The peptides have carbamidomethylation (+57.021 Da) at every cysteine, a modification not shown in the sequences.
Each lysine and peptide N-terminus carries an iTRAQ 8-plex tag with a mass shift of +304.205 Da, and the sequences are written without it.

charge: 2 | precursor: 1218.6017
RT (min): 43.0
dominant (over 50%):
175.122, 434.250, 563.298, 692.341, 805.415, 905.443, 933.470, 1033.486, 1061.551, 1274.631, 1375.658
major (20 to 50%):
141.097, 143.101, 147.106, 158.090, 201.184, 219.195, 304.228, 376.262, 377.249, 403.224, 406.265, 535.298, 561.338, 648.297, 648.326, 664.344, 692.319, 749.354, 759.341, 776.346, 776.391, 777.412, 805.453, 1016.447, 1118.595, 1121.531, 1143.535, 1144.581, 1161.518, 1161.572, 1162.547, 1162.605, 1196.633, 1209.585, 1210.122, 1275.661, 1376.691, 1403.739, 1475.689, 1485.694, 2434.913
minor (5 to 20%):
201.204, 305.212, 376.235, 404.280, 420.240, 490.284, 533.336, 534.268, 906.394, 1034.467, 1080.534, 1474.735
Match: EEELQQTLQQEQNMLDR - secure
Modified residues: only the fixed ones
Chemical formula: C93[13C]7H166N29[15N]O38S
Monoisotopic mass: 2435.1905 Da
Intensity explained: 56%
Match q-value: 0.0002
Neutral mass: 2435.189 Da
Stretches of unproven order: Q10-Q12, L15-D16
Assigned peaks:
175.12  y1+
403.22  y3+
534.27  y4+
648.33  y5+
1033.49  y8+
1161.52  y9+
1274.63  y10+
1375.66  y11+
434.25  b1+
563.30  b2+
692.34  b3+
805.42  b4+
933.47  b5+
1061.55  b6+
1162.61  b7+
1275.66  b8+
1403.74  b9+
158.09  y1-NH3+
759.34  y6-NH3+
1016.45  y8-NH3+
1143.54  y9-H2O+
1485.69  y12-H2O+
1144.58  b7-H2O+
406.27  a1+
535.30  a2+
664.34  a3+
1209.59  prec-H2O++
305.21  cleaved tag

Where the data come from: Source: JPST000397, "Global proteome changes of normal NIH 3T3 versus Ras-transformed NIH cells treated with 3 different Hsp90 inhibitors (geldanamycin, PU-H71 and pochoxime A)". Species of origin: Mus musculus. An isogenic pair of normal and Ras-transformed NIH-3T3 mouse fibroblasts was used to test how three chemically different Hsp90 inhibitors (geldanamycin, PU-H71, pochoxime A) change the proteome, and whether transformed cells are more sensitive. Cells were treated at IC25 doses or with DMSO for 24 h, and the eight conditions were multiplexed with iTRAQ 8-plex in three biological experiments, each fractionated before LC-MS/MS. Sample details: material: cultured fibroblast cells; time: 24 h treatment; medium: DMEM with 10% fetal bovine serum; mixed in run: normal NIH-3T3 and Ras-transformed NIH-3T3 cells treated with vehicle (DMSO), geldanamycin, PU-H71 or pochoxime A. Digested with trypsin. Instrument used: TripleTOF 5600.